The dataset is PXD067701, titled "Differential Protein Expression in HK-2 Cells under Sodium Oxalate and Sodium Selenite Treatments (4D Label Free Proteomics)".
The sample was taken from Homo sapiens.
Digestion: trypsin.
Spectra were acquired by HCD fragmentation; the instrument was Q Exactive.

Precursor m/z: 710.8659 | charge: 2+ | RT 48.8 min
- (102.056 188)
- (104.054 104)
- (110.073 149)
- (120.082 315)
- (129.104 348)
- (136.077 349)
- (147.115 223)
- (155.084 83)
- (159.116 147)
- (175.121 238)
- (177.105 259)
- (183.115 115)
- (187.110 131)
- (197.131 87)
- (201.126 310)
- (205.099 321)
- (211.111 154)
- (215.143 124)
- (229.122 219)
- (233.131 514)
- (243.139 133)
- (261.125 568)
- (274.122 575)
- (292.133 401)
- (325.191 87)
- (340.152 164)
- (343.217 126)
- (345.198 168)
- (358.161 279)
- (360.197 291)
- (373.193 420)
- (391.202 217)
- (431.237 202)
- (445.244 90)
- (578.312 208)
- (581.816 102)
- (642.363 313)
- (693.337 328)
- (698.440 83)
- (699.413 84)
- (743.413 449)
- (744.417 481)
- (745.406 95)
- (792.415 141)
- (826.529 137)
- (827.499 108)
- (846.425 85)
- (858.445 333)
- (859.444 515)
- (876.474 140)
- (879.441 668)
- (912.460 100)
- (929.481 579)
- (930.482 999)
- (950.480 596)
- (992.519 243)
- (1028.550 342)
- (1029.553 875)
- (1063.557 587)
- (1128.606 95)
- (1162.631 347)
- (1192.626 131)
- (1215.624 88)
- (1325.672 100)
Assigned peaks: 102.056 (a1), 120.082 (immonium F), 175.121 (y1), 201.126 (a2), 211.111 (b2-H2O), 229.122 (b2), 340.152 (b3-H2O), 358.161 (b3), 360.197 (y3), 578.312 (y5), 693.337 (y6), 792.415 (y7), 879.441 (y8), 950.480 (y9), 1063.557 (y10), 1192.626 (y11)
Leading candidate: EVEIASVDAFQGR (near certain)
Modified residues: none
Chemical formula: C61H97N17O22
Monoisotopic mass: 1419.6994 Da
Mass error: +12.5 ppm
Intensity explained: 28%
Bond coverage: 9 of 12
Species: Homo sapiens